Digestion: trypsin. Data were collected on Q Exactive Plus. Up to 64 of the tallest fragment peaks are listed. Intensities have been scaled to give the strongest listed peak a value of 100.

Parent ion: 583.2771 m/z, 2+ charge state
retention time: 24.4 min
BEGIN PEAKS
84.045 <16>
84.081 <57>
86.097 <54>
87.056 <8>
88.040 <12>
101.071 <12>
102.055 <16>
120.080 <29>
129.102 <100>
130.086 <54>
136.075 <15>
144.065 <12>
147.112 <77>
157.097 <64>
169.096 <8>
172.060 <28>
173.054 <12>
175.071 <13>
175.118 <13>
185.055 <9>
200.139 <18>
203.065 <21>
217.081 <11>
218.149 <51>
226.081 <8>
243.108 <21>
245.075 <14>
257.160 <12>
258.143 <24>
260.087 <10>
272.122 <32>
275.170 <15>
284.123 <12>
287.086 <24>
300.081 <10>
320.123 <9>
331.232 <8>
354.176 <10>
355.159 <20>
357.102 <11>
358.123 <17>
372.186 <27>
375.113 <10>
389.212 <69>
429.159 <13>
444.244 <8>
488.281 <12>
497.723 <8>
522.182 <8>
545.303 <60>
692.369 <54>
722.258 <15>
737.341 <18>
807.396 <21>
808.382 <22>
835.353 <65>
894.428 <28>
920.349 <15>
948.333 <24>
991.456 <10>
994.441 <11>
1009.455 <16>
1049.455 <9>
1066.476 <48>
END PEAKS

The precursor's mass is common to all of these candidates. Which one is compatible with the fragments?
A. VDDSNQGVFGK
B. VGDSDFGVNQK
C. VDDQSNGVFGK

Option B, VGDSDFGVNQK. A count of matched b and y ions gives 2 for A, 12 for B and 2 for C.

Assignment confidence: near certain
Peak labels: 84.045 -> imm(Q-NH3), 84.081 -> imm(K-NH3), 87.056 -> imm(N), 88.040 -> imm(D), 101.071 -> imm(Q), 120.080 -> imm(F), 129.102 -> a2+, 130.086 -> y1-NH3+, 147.112 -> y1+, 157.097 -> b2+, 173.054 -> internal GD, 175.071 -> internal DS-CO, 185.055 -> internal DS-H2O, 203.065 -> internal DS, 243.108 -> internal NQ, 257.160 -> y2-H2O+, 258.143 -> y2-NH3+, 260.087 -> internal GDS, 272.122 -> b3+, 275.170 -> y2+, 320.123 -> internal DFG, 372.186 -> y3-NH3+, 375.113 -> internal GDSD, 389.212 -> y3+, 488.281 -> y4+, 545.303 -> y5+, 692.369 -> y6+, 807.396 -> y7+, 894.428 -> y8+, 1009.455 -> y9+, 1049.455 -> y10-NH3+, 1066.476 -> y10+